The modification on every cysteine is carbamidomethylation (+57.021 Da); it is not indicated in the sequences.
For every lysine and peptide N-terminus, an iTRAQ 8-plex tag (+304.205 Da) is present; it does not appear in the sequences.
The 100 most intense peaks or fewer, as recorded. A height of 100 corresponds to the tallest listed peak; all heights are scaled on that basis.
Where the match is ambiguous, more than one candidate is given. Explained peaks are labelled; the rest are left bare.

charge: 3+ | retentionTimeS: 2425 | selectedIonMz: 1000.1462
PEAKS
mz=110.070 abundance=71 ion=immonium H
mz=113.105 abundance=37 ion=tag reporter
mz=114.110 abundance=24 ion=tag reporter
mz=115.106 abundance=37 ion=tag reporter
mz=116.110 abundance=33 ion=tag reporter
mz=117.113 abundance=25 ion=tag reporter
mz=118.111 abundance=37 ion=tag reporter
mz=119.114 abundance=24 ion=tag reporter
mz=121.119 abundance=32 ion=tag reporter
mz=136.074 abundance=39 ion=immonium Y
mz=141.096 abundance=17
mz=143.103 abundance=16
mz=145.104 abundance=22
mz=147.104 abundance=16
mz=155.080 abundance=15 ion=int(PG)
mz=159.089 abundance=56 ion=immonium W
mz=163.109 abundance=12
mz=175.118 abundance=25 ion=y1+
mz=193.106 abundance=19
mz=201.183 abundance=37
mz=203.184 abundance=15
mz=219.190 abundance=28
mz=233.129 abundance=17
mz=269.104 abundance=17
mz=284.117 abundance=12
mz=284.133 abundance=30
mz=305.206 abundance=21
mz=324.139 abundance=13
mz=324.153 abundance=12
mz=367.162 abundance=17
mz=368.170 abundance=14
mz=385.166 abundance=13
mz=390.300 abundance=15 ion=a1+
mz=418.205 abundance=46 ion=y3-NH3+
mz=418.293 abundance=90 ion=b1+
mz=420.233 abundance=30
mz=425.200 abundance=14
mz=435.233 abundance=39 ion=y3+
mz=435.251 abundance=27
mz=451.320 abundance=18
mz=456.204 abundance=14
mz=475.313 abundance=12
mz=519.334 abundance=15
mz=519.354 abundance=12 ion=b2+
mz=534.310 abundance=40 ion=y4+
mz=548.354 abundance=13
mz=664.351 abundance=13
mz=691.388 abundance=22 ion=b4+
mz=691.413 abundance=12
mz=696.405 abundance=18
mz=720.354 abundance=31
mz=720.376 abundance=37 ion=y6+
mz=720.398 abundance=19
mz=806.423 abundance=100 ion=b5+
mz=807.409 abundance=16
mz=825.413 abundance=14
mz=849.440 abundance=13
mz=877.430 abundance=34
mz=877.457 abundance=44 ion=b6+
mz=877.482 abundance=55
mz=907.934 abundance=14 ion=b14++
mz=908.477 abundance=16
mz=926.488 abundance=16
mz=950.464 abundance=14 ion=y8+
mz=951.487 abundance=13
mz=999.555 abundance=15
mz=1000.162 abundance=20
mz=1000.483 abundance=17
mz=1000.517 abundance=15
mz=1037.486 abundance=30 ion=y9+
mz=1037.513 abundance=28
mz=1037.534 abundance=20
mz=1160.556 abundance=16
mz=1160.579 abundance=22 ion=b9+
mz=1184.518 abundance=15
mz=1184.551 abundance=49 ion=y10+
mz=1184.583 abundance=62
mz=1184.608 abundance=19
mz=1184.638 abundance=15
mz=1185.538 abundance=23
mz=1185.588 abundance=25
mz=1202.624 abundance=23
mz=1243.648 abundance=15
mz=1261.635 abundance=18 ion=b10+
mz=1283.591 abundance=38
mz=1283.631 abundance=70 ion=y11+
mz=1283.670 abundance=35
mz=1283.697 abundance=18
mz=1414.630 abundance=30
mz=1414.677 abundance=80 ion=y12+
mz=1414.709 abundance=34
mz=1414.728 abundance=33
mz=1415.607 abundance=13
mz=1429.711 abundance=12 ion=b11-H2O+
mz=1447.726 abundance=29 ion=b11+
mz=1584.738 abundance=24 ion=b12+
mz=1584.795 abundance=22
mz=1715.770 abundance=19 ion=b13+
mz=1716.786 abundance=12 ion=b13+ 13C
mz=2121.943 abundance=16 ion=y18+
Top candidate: ITGDDAPGETWHMVFSTEGEVPYR
Conf.: firm, 99%
Mods: only the fixed ones; Molecular formula: C126[13C]7H196N33[15N]O43S; Theoretical neutral mass: 2997.4121 Da; Matched intensity: 50%; Cleavages seen: 17 of 23; Observed mass: 2997.417 Da; Residues the ladder does not order: G3-D4, P7-E9, T17-E18, G19-E20, P22-Y23

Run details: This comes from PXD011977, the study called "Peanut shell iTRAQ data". The specimen is from Arachis hypogaea. The sample: run type: fraction series; material: shell; extract: high-pH reversed-phase peptide fraction; itraq channels: mixed treatment conditions. For digestion, trypsin was used. The instrument was TripleTOF 5600.